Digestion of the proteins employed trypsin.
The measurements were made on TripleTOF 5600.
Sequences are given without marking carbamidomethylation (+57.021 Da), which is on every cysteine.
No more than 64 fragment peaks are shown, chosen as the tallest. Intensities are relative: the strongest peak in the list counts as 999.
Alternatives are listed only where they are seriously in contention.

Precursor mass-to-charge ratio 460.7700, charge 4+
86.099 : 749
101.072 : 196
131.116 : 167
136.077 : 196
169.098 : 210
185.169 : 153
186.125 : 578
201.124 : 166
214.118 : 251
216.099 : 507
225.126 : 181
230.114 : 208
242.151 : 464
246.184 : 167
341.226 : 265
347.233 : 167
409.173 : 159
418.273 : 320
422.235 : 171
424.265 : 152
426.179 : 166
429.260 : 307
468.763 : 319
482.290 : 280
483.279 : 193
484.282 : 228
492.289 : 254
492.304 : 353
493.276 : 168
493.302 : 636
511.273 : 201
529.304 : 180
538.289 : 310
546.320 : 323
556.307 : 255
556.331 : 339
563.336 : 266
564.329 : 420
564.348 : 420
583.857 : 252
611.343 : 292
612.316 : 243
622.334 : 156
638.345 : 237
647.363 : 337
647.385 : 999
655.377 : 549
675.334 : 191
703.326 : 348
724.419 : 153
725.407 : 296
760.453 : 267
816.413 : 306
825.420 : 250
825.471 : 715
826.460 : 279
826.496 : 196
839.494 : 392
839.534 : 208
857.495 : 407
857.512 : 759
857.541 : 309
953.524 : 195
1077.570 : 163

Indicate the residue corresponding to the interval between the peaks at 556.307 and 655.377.
Here the gap is 99.070, a match for valine (V) with its residue mass of 99.068.

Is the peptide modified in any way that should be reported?
No modification to report.

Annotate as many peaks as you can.
y8 = 857.512 | imm(L/I) = 86.099 | b6 = 655.377 | b2 = 242.151 | y8-18 = 839.494 | y6 = 647.363 | y5 = 546.320 | y4 = 418.273 | b5-18 = 538.289 | y8^2+ = 429.260 | y7 = 760.453 | b5 = 556.307 | b6-17 = 638.345 | y9-18^2+ = 484.282 | imm(Q) = 101.072 | b2-17 = 225.126 | y5-17 = 529.304 | y2 = 246.184 | y3 = 347.233 | y4-17^2+ = 201.124

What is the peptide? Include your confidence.
LQVTNVLSQPLTQATVK - confident

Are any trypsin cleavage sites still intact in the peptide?
Count: 0.

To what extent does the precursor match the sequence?
The m/z calculates to 460.7689, so the error is +2.4 ppm.

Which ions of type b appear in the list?
b2, b5 and b6.